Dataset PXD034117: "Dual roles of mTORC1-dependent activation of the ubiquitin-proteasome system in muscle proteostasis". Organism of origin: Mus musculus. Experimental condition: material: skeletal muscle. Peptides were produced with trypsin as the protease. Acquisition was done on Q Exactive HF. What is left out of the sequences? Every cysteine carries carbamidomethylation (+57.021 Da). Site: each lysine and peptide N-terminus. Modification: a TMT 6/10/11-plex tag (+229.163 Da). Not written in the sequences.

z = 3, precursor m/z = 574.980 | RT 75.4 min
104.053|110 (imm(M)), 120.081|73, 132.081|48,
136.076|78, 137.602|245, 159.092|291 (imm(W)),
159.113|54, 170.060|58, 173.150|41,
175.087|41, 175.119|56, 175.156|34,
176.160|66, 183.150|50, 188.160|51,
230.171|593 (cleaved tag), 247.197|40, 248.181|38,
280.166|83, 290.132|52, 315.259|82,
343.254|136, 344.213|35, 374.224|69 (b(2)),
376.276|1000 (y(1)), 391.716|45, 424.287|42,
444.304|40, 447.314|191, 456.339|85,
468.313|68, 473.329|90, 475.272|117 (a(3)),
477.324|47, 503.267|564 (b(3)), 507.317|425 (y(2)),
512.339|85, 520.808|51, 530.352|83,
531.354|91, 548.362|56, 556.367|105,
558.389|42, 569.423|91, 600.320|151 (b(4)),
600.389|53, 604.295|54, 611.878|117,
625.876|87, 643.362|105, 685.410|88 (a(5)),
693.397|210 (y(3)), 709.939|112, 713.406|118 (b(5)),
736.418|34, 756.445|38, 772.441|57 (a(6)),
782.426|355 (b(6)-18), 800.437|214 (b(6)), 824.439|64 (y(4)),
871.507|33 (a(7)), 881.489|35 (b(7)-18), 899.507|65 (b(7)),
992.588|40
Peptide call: GSEPISVMWMK
Est. probability: 0.90
PTMs: only the fixed ones | Monoisotopic mass: 1721.9250 Da | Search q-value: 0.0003 | Source protein: Titin (Ttn, A2ASS6)